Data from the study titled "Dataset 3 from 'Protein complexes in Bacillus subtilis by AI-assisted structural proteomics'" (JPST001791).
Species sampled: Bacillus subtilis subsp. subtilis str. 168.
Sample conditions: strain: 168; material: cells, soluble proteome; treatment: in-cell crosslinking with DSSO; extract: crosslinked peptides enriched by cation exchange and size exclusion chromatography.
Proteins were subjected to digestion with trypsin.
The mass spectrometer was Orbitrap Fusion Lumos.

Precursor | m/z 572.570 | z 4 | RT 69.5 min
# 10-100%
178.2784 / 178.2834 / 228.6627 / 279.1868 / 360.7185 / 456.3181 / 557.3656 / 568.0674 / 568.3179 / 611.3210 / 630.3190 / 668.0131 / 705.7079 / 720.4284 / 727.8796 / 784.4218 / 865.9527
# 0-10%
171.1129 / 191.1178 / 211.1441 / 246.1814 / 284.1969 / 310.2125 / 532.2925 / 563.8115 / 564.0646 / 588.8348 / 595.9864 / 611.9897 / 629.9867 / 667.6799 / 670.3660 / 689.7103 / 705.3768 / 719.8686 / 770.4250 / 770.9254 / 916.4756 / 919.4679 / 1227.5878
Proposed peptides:
  KVLELDEVHIYDLYTPLVK: 90%
Chemical formula: C108H171N23O31; Calculated monoisotopic mass: 2286.2511 Da; Bonds covered: 8 of 18; Protein match: Oligopeptidase PepF (pepF, O31605); Precursor neutral mass: 2286.251 Da; Order not fixed by the main ion series: K1-H9, P16-L17, V18-K19
Annotation: 211.1441 (b(2)-NH3) | 228.6627 (y(4)(2+)) | 246.1814 (y(2)) | 279.1868 (y(5)(2+)) | 310.2125 (int PLV) | 360.7185 (y(6)(2+)) | 456.3181 (y(4)) | 532.2925 (b(9)(2+)) | 557.3656 (y(5)) | 568.0674 (p-H2O(4+)) | 568.3179 (p-NH3(4+)) | 588.8348 (b(10)(2+)) | 611.3210 (b(15)(3+)) | 670.3660 (b(11)(2+)) | 720.4284 (y(6)) | 727.8796 (b(12)(2+)) | 784.4218 (b(13)(2+)) | 865.9527 (b(14)(2+)) | 916.4756 (b(15)(2+))